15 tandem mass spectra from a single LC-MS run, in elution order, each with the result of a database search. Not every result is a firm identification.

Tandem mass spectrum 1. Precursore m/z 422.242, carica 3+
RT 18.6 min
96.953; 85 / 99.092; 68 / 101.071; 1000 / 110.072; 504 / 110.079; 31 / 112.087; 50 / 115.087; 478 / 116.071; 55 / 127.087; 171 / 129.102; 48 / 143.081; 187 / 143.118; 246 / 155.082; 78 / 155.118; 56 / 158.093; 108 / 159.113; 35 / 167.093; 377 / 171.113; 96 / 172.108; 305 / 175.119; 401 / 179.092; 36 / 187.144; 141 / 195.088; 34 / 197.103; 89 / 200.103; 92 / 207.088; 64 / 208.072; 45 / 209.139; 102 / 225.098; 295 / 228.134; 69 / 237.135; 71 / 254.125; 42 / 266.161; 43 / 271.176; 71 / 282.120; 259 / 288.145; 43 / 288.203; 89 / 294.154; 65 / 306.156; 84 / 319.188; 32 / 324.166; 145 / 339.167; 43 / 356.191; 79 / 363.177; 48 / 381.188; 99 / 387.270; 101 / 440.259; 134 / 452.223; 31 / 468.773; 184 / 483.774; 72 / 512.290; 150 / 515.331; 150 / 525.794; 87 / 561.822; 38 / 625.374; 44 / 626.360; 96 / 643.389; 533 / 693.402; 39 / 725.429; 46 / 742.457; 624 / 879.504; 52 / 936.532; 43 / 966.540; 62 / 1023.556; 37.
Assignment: AAVSH[Carbamidomethyl]VQQVLR (confidence 70%); or another sequence or form (confidence 30%)
Fragment annotation: 101.071 imm Q, 110.072 imm H, 112.087 imm R-NH3, 115.087 a2, 143.081 b2, 143.118 internal-AV-CO, 158.093 y1-NH3, 171.113 internal-AV, 175.119 y1, 228.134 internal-VQ, 254.125 internal-SH[Carbamidomethyl]-CO, 266.161 internal-H[Carbamidomethyl]V-CO, 271.176 y2-NH3, 282.120 internal-SH[Carbamidomethyl], 288.203 y2, 294.154 internal-H[Carbamidomethyl]V, 356.191 internal-VQQ, 363.177 internal-VSH[Carbamidomethyl]-H2O, 381.188 internal-VSH[Carbamidomethyl], 387.270 y3, 452.223 internal-AVSH[Carbamidomethyl], 468.773 y7++, 512.290 y8++, 515.331 y4, 561.822 y9++, 626.360 y5-NH3, 643.389 y5, 725.429 y6-NH3, 742.457 y6, 936.532 y7

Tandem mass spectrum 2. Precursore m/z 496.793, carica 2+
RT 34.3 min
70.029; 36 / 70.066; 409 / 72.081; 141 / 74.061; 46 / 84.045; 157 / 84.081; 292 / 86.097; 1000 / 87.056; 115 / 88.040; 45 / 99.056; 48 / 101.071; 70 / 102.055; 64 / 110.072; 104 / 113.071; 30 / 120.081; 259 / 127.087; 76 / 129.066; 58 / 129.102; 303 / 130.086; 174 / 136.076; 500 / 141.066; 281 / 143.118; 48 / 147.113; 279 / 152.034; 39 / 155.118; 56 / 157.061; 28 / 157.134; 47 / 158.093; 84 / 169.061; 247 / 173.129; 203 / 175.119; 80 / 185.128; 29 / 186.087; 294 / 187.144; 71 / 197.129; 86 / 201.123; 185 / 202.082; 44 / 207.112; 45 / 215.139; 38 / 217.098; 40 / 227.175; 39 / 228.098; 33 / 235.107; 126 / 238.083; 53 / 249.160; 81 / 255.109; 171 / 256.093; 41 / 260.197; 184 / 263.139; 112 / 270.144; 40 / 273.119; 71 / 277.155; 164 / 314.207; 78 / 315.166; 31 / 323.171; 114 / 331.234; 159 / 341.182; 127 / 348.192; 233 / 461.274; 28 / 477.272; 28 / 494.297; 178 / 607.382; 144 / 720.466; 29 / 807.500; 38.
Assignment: ANSIIYALK (confidence 50%); or ANSILYALK (confidence 50%)
Mass alone cannot separate the I and L versions.
Fragment annotation (top candidate): 84.081 imm K-NH3, 86.097 imm L/I, 87.056 imm N, 129.102 y1-H2O, 130.086 y1-NH3, 136.076 imm Y, 147.113 y1, 157.134 internal-AL-CO, 158.093 a2, 169.061 b2-NH3, 173.129 internal-SI-CO, 185.128 internal-AL, 186.087 b2, 201.123 internal-SI, 202.082 internal-NS, 207.112 internal-YA-CO, 227.175 internal-II, 235.107 internal-YA, 249.160 internal-IY-CO, 255.109 b3-H2O, 256.093 b3-NH3, 260.197 y2, 273.119 b3, 277.155 internal-IY, 314.207 y3-NH3, 315.166 internal-NSI, 331.234 y3, 348.192 internal-IYA, 461.274 y8++, 477.272 y4-NH3, 494.297 y4, 607.382 y5, 720.466 y6, 807.500 y7

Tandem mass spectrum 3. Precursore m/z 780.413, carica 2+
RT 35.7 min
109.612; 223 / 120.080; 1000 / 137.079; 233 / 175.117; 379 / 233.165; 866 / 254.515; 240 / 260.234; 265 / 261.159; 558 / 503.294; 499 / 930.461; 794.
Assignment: IFLQQPNTDSQLR (confidence 90%)
Molecular formula: C68H110N20O22
Fragment annotation: 120.080 imm F, 175.117 y1, 233.165 a2, 261.159 b2, 503.294 y4, 930.461 y8

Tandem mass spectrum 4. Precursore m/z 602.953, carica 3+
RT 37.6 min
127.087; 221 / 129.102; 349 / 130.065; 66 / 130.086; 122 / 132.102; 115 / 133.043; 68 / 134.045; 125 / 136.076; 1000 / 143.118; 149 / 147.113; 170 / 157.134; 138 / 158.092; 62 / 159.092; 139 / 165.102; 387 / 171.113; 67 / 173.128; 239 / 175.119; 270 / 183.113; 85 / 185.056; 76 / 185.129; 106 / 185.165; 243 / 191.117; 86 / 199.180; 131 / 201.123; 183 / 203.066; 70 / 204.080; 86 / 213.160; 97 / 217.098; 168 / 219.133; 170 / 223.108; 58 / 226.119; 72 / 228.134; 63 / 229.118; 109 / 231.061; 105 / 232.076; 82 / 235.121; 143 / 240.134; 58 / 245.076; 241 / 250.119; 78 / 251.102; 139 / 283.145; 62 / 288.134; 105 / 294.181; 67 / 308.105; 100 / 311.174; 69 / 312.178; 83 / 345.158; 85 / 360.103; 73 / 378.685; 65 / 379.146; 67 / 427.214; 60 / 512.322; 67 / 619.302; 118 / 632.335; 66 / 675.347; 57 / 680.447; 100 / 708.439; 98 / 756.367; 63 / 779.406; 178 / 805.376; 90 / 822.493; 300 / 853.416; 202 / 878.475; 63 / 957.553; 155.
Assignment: FC[Carbamidomethyl]ALIDYAPHSNK[Formyl]DK (confidence 25%); or FC[Carbamidomethyl]ALIDYAPHS[Formyl]NKDK (confidence 10%); or another sequence or form (confidence 65%)
The fragments leave the site open.
Fragment annotation (top candidate): 129.102 y1-H2O, 130.086 y1-NH3, 133.043 imm C(cam), 136.076 imm Y, 147.113 y1, 308.105 b2, 345.158 internal-C[Carbamidomethyl]AL, 378.685 y6++, 379.146 b3, 427.214 y7++, 619.302 y5, 756.367 y6, 853.416 y7

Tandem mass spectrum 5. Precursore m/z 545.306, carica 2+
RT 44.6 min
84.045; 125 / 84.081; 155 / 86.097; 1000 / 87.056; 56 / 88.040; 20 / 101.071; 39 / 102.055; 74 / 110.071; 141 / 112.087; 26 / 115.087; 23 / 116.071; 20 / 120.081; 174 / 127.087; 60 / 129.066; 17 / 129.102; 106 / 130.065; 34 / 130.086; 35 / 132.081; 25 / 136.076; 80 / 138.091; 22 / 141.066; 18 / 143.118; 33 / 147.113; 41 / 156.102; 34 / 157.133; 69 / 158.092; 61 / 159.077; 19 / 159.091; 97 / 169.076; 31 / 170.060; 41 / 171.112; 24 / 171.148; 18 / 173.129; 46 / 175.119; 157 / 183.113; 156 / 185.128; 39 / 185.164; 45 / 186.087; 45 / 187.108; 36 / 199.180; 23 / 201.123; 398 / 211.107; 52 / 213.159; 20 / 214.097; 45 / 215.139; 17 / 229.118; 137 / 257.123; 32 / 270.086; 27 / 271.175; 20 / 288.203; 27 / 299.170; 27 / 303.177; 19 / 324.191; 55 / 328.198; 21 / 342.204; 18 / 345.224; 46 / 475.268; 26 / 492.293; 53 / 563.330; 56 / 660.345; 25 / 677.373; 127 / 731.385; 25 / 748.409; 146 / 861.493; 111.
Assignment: EVLANAFGLR (confidence 99%)
Molecular formula: C49H80N14O14 | Cleavage: one end was not made by the enzyme
Fragment annotation: 84.045 imm E-H2O, 86.097 imm L/I, 87.056 imm N, 102.055 a1, 112.087 imm R-NH3, 120.081 imm F, 143.118 internal-GL-CO, 157.133 internal-LA-CO, 158.092 y1-NH3, 171.112 internal-GL, 175.119 y1, 185.128 internal-LA, 185.164 internal-VL-CO, 186.087 internal-AN, 201.123 a2, 211.107 b2-H2O, 213.159 internal-VL, 229.118 b2, 257.123 internal-ANA, 271.175 y2-NH3, 288.203 y2, 299.170 internal-LAN, 324.191 b3-H2O, 328.198 y3-NH3, 342.204 b3, 345.224 y3, 475.268 y4-NH3, 492.293 y4, 563.330 y5, 660.345 y6-NH3, 677.373 y6, 731.385 y7-NH3, 748.409 y7, 861.493 y8

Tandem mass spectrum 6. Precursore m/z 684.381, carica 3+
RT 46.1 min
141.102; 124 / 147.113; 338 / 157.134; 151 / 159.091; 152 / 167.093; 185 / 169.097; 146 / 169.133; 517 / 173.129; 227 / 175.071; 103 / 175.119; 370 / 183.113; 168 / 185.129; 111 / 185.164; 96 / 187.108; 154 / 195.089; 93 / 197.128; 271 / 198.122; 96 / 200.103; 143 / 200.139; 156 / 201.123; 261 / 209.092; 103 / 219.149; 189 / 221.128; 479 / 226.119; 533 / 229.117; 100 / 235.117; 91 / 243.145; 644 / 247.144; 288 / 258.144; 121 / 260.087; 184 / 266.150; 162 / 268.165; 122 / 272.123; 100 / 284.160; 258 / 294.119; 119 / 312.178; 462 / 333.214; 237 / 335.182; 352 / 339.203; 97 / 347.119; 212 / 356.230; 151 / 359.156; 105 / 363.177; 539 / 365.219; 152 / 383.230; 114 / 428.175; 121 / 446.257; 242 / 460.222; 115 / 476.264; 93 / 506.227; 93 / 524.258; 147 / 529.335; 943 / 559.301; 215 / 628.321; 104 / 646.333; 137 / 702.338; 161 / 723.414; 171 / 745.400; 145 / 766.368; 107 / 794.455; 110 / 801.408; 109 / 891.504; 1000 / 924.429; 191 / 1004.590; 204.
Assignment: AK[Carbamyl]LSSGDVFVIPAGHPVSVK (confidence 75%); or [Carbamyl]-AKLSSGDVFVIPAGHPVSVK (confidence 15%)
The fragments leave the site open.
Fragment annotation (top candidate): 147.113 y1, 226.119 b2-NH3, 243.145 b2, 260.087 internal-SGD, 266.150 internal-PVS-H2O, 272.123 internal-GDV, 284.160 internal-PVS, 333.214 y3, 339.203 b3-NH3, 347.119 internal-SSGD, 356.230 b3, 359.156 internal-SGDV, 363.177 internal-PAGH, 383.230 internal-PVSV, 446.257 y9++, 529.335 y5, 559.301 internal-PAGHPV, 702.338 b7, 723.414 y7, 794.455 y8, 801.408 b8, 891.504 y9, 1004.590 y10

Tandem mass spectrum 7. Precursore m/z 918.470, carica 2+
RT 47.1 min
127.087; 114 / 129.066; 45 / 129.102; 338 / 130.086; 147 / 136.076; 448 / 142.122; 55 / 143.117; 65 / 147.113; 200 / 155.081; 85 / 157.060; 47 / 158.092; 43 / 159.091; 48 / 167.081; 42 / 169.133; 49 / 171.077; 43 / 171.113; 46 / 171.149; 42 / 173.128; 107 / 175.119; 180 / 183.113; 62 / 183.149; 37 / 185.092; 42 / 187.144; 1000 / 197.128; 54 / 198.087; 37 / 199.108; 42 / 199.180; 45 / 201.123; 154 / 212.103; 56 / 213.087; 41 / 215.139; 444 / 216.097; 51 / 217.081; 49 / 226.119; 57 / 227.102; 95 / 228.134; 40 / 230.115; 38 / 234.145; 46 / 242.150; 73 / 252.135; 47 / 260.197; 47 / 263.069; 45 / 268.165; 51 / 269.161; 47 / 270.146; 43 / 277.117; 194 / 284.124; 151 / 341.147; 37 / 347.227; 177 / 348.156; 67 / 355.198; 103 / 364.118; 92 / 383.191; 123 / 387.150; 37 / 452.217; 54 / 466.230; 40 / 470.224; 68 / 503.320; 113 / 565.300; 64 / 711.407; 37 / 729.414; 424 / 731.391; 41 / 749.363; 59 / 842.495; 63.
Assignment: TILSSETM[Oxidation]DIPEGVSIK (confidence 90%)
Molecular formula: C78H134N18O30S
Fragment annotation: 129.102 y1-H2O, 130.086 y1-NH3, 147.113 y1, 187.144 a2, 197.128 b2-H2O, 215.139 b2, 260.197 y2, 284.124 internal-PEG, 347.227 y3, 364.118 internal-TM[Oxidation]D, 383.191 internal-PEGV, 470.224 internal-PEGVS, 503.320 y5, 711.407 y7-H2O, 729.414 y7, 842.495 y8

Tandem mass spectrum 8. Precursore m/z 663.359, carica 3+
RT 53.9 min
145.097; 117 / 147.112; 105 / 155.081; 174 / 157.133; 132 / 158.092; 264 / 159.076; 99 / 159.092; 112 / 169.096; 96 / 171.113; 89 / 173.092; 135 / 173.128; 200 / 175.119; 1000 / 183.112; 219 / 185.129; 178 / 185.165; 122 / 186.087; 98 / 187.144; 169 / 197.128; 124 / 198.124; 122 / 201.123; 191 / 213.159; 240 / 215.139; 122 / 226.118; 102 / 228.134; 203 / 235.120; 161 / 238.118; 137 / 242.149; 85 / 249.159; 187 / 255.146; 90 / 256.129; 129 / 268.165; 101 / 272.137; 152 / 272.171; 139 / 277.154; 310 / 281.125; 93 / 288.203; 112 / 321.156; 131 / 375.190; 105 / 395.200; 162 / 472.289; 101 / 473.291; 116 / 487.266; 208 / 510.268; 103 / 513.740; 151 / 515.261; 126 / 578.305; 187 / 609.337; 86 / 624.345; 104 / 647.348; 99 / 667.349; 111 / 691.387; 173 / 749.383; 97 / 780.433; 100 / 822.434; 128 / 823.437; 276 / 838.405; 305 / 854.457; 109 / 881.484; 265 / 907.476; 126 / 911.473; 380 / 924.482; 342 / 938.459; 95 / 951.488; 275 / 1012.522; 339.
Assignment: TALSHVDNLITGVTK[Carbamyl]GYR (confidence 85%); or another sequence or form (confidence 15%)
Molecular formula: C86H142N26O28
Fragment annotation: 145.097 a2, 155.081 b2-H2O, 158.092 y1-NH3, 173.092 b2, 175.119 y1, 268.165 b3-H2O, 321.156 y2-NH3, 395.200 y3, 510.268 b5, 609.337 b6, 624.345 y11-NH3++, 667.349 y5, 749.383 y6-NH3, 823.437 y7, 838.405 b8, 907.476 b17++, 924.482 y8, 951.488 b9

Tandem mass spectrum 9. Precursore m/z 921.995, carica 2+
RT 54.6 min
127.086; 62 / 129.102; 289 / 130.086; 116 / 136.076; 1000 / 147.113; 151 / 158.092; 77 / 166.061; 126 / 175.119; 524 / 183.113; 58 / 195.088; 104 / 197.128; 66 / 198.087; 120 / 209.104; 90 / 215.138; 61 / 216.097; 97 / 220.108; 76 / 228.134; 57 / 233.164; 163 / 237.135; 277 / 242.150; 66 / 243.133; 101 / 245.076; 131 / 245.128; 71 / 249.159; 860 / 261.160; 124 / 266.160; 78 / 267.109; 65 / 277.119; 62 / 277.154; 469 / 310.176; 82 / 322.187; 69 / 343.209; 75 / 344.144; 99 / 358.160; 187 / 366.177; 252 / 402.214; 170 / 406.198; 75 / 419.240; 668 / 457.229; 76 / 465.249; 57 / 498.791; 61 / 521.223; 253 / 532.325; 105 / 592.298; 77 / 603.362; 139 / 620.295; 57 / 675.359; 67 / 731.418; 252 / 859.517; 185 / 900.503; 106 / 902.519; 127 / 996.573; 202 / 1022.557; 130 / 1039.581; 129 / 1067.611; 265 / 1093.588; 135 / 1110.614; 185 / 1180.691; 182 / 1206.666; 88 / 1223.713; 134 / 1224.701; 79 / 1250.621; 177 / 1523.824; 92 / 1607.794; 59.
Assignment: YLEDVLAHK[Carbamyl]QAIPFR (confidence 75%); or YLEDVIAHK[Carbamyl]QAIPFR (confidence 10%); or another sequence or form (confidence 15%)
Mass alone cannot separate the I and L versions.
Fragment annotation (top candidate): 136.076 imm Y, 158.092 y1-NH3, 175.119 y1, 209.104 internal-AH, 215.138 internal-LE-CO, 243.133 internal-LE, 245.076 internal-ED, 245.128 internal-PF, 249.159 a2, 277.154 b2, 322.187 y2, 344.144 internal-EDV, 358.160 internal-LED, 402.214 y3-NH3, 406.198 b3, 419.240 y3, 457.229 internal-LEDV, 521.223 b4, 532.325 y4, 592.298 a5, 603.362 y5, 620.295 b5, 731.418 y6, 902.519 y7, 1022.557 y8-NH3, 1039.581 y8, 1093.588 y9-NH3, 1110.614 y9, 1206.666 y10-NH3, 1223.713 y10

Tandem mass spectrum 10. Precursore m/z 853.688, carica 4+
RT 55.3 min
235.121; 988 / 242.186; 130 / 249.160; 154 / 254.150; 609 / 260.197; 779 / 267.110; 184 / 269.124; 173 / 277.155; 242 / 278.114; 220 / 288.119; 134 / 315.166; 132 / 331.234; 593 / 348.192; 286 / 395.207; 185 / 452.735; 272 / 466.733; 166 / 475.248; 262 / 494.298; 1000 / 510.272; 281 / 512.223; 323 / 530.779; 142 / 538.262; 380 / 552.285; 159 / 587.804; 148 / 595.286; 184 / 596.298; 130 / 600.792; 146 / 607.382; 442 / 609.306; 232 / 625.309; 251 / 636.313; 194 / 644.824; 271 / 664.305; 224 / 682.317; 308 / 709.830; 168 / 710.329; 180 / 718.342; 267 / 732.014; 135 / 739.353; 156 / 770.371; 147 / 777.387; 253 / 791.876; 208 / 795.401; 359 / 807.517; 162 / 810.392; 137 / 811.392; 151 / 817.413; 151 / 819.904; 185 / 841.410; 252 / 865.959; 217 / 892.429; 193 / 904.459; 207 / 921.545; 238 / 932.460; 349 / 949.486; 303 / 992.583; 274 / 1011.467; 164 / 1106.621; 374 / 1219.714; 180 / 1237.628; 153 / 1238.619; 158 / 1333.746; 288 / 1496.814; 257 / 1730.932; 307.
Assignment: LSAEHGSLHK[Carbamyl]NAM[Oxidation]FVPHYNLNANSIIYALK (confidence 90%)
Molecular formula: C153H235N43O44S
Fragment annotation: 235.121 internal-PH, 242.186 y2-H2O, 249.160 internal-IY-CO, 254.150 b3-H2O, 260.197 y2, 267.110 internal-EH, 277.155 internal-IY, 278.114 internal-YN, 288.119 internal-SAE, 315.166 internal-NSI, 331.234 y3, 348.192 internal-IYA, 395.207 internal-HGSL, 466.733 b9++, 494.298 y4, 512.223 internal-PHYN, 538.262 b5, 552.285 b10++, 595.286 b6, 600.792 b11-NH3++, 607.382 y5, 609.306 b11++, 625.309 internal-PHYNL, 636.313 b12-NH3++, 644.824 b12++, 664.305 b7-H2O, 682.317 b7, 709.830 b13-NH3++, 710.329 b13-NH3++ iso1, 718.342 b13++, 739.353 internal-PHYNLN, 777.387 b8-H2O, 791.876 b14++, 795.401 b8, 841.410 b15++, 865.959 y15++, 904.459 a9, 921.545 y8, 932.460 b9, 992.583 y9, 1106.621 y10, 1219.714 y11, 1333.746 y12, 1496.814 y13, 1730.932 y15

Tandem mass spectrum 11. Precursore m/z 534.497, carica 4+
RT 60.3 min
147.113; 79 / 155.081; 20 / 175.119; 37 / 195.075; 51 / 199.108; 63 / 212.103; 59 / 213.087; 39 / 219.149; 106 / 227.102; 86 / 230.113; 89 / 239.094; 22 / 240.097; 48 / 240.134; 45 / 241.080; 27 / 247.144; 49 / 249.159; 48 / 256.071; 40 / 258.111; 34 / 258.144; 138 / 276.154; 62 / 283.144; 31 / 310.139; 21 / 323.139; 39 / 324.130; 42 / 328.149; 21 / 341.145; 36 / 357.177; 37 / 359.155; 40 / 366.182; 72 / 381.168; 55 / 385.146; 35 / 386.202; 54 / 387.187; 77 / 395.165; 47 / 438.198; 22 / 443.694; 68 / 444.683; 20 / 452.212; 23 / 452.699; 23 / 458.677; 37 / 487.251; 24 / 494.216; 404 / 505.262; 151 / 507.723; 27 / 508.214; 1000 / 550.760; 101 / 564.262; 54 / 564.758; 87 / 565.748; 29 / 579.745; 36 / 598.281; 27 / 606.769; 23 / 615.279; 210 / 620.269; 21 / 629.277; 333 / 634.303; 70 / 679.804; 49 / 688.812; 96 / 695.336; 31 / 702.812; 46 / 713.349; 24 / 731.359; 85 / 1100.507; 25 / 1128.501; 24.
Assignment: VFYLGGNPEIEFPETQEK with a calcium ion in place of two protons (+37.947 Da) (unlocalised) (confidence 40%); or another sequence or form (confidence 60%)
Fragment annotation: 147.113 y1, 219.149 a2, 247.144 b2, 258.144 y2-H2O, 276.154 y2, 310.139 internal-PET-H2O, 328.149 internal-PET, 341.145 internal-ETQ-H2O, 357.177 y6-H2O++, 359.155 internal-ETQ, 366.182 y6++, 386.202 y3-H2O, 387.187 y3-NH3, 487.251 y4-H2O, 505.262 y4, 634.303 y5, 713.349 y6-H2O, 731.359 y6, 1100.507 a10, 1128.501 b10

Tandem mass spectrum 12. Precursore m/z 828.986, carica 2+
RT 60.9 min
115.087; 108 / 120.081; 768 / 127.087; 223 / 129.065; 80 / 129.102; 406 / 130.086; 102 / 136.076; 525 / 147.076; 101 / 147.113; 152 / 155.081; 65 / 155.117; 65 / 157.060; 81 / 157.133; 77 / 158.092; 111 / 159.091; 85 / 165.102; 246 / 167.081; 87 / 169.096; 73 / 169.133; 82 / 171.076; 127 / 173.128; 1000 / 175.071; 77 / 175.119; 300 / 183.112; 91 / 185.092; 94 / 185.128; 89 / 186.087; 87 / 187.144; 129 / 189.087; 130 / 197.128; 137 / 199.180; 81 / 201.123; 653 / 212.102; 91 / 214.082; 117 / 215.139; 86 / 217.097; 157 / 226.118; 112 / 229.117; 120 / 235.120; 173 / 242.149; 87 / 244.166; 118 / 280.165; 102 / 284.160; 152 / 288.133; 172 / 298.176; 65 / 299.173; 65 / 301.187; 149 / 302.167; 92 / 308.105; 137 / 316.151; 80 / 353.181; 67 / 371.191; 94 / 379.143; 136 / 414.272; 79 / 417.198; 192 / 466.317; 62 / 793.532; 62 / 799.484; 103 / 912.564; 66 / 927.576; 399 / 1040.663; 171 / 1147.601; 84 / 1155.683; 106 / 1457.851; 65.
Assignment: TVTSLDLPVLRW[Oxidation]LK (confidence 30%); or another sequence or form (confidence 70%)
Fragment annotation: 129.102 y1-H2O, 130.086 y1-NH3, 147.113 y1, 159.091 imm W, 173.128 a2, 183.112 b2-H2O, 201.123 b2, 284.160 b3-H2O, 302.167 b3, 316.151 internal-SLD, 371.191 b4-H2O, 417.198 internal-TSLD, 927.576 y7, 1040.663 y8, 1155.683 y9

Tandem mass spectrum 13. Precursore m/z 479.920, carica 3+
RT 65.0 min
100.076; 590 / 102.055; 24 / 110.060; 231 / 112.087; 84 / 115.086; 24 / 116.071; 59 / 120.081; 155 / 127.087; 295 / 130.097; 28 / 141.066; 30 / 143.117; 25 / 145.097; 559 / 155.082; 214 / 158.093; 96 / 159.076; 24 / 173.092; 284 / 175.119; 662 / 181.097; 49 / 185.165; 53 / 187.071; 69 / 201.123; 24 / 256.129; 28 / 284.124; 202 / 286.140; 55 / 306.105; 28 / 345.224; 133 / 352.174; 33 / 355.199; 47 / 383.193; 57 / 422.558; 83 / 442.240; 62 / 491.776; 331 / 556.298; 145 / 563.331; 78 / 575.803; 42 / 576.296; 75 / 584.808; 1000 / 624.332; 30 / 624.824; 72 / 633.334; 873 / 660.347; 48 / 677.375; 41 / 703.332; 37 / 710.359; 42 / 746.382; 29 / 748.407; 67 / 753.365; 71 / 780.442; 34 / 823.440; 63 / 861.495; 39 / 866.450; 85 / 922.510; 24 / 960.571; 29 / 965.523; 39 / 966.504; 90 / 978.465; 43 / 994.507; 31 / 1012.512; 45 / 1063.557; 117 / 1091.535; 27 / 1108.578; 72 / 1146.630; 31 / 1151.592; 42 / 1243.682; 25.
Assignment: ATPGEVLANAFGLR + a sodium ion in place of a proton (+21.982 Da) (site open) (confidence 90%)
Fragment annotation: 112.087 imm R-NH3, 120.081 imm F, 145.097 a2, 155.082 b2-H2O, 158.093 y1-NH3, 173.092 b2, 175.119 y1, 256.129 internal-TPG, 306.105 internal-PGE[Cation:Na], 345.224 y3, 422.558 y12+++, 556.298 y10++, 563.331 y5, 575.803 y11-H2O++, 576.296 y11-NH3++, 584.808 y11++, 624.332 y12-H2O++, 624.824 y12-NH3++, 633.334 y12++, 660.347 y6-NH3, 677.375 y6, 748.407 y7, 861.495 y8, 960.571 y9, 1151.592 y11-NH3

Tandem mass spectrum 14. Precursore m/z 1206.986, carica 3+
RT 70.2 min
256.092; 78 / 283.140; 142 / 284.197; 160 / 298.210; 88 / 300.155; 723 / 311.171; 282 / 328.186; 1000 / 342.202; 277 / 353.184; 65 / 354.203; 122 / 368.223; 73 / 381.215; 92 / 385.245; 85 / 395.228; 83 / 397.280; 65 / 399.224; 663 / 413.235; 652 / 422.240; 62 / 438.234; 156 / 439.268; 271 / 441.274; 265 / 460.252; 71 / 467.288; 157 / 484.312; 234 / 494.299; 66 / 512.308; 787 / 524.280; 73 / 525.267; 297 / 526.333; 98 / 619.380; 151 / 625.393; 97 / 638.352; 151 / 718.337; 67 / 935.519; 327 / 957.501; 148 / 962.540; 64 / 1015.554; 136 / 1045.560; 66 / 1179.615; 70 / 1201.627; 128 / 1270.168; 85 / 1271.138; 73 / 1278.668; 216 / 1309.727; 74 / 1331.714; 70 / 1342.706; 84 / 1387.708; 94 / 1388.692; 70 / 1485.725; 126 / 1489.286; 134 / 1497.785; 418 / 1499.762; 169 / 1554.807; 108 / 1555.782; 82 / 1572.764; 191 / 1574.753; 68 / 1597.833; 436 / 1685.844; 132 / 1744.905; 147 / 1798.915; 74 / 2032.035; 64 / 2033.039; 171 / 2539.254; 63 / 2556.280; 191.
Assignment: unassigned

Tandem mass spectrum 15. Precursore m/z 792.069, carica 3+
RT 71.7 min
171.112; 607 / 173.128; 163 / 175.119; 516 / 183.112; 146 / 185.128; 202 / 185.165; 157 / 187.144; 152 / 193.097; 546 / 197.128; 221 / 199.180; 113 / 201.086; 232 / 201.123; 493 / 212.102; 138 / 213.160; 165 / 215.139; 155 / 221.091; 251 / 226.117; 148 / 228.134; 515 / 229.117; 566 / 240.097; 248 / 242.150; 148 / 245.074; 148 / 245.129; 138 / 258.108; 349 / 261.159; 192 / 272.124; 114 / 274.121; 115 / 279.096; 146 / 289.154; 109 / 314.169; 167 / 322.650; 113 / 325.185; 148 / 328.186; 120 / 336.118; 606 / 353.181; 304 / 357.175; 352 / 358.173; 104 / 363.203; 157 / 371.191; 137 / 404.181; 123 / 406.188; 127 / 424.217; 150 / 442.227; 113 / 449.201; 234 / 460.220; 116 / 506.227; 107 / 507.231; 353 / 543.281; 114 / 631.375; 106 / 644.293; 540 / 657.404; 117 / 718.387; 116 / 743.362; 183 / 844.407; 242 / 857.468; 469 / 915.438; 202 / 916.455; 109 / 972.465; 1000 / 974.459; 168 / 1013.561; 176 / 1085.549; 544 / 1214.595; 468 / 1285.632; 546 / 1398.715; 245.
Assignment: GIGYDIVEELAELGATVHTC[Carbamidomethyl]AR (confidence 90%)
Molecular formula: C102H164N28O35S
Fragment annotation: 171.112 b2, 173.128 internal-TV-CO, 175.119 y1, 183.112 internal-TV-H2O, 185.128 internal-LA, 185.165 internal-IV-CO, 193.097 internal-GY-CO, 201.086 internal-AE, 201.123 internal-TV, 213.160 internal-IV, 221.091 internal-GY, 228.134 b3, 229.117 internal-DI, 242.150 internal-LGA, 279.096 internal-YD, 314.169 internal-ELA, 322.650 y5++, 328.186 internal-DIV, 336.118 internal-GYD, 371.191 internal-AELG, 406.188 y3, 449.201 internal-IGYD, 506.227 b5, 507.231 y4, 543.281 y10++, 644.293 y5, 743.362 y6, 844.407 y7, 915.438 y8, 972.465 y9, 1085.549 y10, 1214.595 y11, 1285.632 y12, 1398.715 y13

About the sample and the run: Digestion enzyme: trypsin. Fragmentation was carried out by HCD.